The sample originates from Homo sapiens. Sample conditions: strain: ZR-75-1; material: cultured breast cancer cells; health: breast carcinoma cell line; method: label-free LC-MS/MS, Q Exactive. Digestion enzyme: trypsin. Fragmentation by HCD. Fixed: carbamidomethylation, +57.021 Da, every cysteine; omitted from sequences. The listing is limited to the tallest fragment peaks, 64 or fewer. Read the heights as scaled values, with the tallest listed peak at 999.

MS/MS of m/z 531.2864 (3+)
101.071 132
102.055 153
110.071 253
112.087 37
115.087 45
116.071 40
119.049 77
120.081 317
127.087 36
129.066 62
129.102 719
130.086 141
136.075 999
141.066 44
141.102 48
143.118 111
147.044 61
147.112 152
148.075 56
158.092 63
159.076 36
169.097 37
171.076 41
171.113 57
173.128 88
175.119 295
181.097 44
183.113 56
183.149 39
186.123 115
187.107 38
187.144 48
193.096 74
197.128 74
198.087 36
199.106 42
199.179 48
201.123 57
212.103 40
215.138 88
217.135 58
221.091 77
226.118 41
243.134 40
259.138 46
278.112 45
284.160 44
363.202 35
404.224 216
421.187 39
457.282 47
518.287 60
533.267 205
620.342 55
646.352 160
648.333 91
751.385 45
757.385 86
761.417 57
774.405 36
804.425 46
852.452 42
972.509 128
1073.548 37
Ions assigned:
- 175.12: y1
- 404.22: y4
- 533.27: y5
- 646.35: y6
- 774.41: y7
- 972.51: y9
- 1073.55: y10
- 221.09: b2
- 278.11: b3
- 620.34: b6
- 158.09: y1-17
- 259.14: y2-17
- 757.39: y7-17
- 193.10: a2
- 101.07: immonium Q
- 102.06: immonium E
- 112.09: immonium R-17
- 136.08: immonium Y
Top candidate: YGGLKTPTQLEGATR
Conf.: confident, 99%
Also possible: nothing close
Chemical formula: C69H114N20O23
Calculated mass: 1590.8366 Da
Error: +0.5 ppm
Backbone bonds with an ion: 9 of 14
Residues whose order the peaks leave open: Y1-G2, L4-K5, P7-T8, G12-T14